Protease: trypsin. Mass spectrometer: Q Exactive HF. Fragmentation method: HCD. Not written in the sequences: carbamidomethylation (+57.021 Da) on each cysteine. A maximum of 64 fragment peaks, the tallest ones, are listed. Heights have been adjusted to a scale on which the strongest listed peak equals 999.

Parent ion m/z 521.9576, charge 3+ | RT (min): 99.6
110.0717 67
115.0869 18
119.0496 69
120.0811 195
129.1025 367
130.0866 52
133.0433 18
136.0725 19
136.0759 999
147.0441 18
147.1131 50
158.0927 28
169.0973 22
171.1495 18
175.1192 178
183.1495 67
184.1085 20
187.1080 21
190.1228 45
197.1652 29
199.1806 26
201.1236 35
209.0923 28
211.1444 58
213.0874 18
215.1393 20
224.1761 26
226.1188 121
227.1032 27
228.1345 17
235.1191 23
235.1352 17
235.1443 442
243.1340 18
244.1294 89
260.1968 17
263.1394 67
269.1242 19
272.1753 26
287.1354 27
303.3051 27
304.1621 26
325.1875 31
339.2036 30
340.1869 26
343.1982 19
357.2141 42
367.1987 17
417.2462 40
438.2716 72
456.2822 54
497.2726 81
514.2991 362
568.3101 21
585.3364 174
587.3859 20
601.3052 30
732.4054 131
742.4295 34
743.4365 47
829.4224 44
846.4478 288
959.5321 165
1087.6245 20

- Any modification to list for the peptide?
  No, there is none to report.

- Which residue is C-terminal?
  R = arginine.

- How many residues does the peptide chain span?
  13 residues long.

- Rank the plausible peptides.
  {"YVVDKLNFAPLER": "99%"}

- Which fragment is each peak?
  - Imm-F, 120.0811
- Imm-Y, 136.0759
- y1-NH3, 158.0927
- internal AP, 169.0973
- y1, 175.1192
- internal PL-CO, 183.1495
- internal PL, 211.1444
- internal LE-CO, 215.1393
- internal LN, 228.1345
- a2, 235.1443
- internal LE, 243.1340
- internal DK, 244.1294
- b2, 263.1394
- y2-NH3, 287.1354
- y2, 304.1621
- internal PLE, 340.1869
- internal VDK, 343.1982
- internal DKL, 357.2141
- y3, 417.2462
- internal VDKL, 456.2822
- y4-NH3, 497.2726
- y4, 514.2991
- y5-NH3, 568.3101
- y5, 585.3364
- y6, 732.4054
- y7-NH3, 829.4224
- y7, 846.4478
- y8, 959.5321
- y9, 1087.6245

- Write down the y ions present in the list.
  y1, y2, y3, y4, y5, y6, y7, y8 and y9.

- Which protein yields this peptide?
  Nardilysin (Nrdc, Q8BHG1), residues 887 to 899.